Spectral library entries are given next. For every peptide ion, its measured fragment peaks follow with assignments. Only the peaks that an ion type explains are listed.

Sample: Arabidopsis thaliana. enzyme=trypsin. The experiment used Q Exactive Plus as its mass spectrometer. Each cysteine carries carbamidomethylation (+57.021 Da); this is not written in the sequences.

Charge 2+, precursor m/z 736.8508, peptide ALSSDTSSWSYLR
136.076[24] "imm Y"|157.133[100] "a2"|159.091[8] "imm W"|175.119[30] "y1"|185.128[57] "b2"|201.124[8] "internal LS"|254.150[9] "b3-H2O"|272.160[17] "b3"
288.202[9] "y2"|538.300[24] "y4"|724.375[16] "y5"|811.410[39] "y6"|898.442[45] "y7"|999.486[36] "y8"|1114.513[27] "y9"|1201.548[32] "y10"
1288.575[83] "y11"
How sure: probable, 90%

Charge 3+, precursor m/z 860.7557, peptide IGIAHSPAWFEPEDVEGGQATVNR
199.108[12] "internal EP-CO"|227.104[24] "internal EP"|277.117[10] "internal FE"|289.161[14] "y2"|342.129[62] "internal PED"|388.228[8] "y3"|441.199[18] "internal PEDV"|467.252[8] "b9^2"
489.276[21] "y4"|492.294[12] "b5"|540.790[8] "b10^2"|560.314[24] "y5"|570.238[18] "internal PEDVE"|579.324[23] "b6"|686.327[42] "y13^2"|688.372[11] "y6"
745.397[27] "y7"|747.412[20] "b8"|802.417[100] "y8"|913.449[10] "y9-H2O"|931.456[88] "y9"|933.486[39] "b9"|1030.526[23] "y10"|1080.569[34] "b10"
1145.554[28] "y11"|1209.601[69] "b11"|1274.594[17] "y12"|1353.639[8] "y13-H2O"|1371.653[53] "y13"
How sure: confident, 99%